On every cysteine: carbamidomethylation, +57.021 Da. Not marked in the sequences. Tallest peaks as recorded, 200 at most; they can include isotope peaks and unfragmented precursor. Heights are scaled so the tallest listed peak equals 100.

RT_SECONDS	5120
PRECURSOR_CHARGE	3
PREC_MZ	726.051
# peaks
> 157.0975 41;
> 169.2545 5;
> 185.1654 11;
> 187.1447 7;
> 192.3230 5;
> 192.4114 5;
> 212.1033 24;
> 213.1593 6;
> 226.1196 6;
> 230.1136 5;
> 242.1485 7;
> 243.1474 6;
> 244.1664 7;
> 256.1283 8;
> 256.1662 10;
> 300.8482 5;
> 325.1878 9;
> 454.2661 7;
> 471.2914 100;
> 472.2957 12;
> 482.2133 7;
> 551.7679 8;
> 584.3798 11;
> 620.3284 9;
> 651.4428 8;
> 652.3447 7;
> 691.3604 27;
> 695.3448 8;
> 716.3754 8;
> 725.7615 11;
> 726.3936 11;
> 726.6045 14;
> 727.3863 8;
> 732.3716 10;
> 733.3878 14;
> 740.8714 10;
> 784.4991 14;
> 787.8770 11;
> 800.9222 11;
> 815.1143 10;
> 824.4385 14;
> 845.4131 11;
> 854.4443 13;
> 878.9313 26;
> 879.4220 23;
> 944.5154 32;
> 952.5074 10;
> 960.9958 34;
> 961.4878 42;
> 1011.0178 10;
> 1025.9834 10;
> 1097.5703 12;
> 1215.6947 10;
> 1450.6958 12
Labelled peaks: [(471.2914, "y4"), (584.3798, "y5"), (784.4991, "y7"), (1215.6947, "y11"), (824.4385, "y15^2"), (960.9958, "y17^2"), (157.0975, "b1"), (256.1662, "b2"), (454.2661, "y4-NH3"), (325.1878, "b3-H2O"), (787.8770, "b14-H2O^2"), (212.1033, "PN internal"), (482.2133, "SWAH internal"), (472.2957, "y4 iso1")]
Rank 1: [Carbamyl]-LVSWAHSHGTICSLIPNLK - 0.90
Modified residues: carbamylation on the N-terminus; Chemical formula: C97H154N28O27S; Calculated mass: 2175.1259 Da; Bond coverage: 7 of 18; Neutral mass: 2175.131 Da

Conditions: The sample was sourced from Homo sapiens. Sample conditions: strain: U2OS; treatment: hydroxyurea; time: 2 h; extract: His10-SUMO-2 conjugate purification (denaturing). Digestion protease: trypsin. Fragmentation: HCD.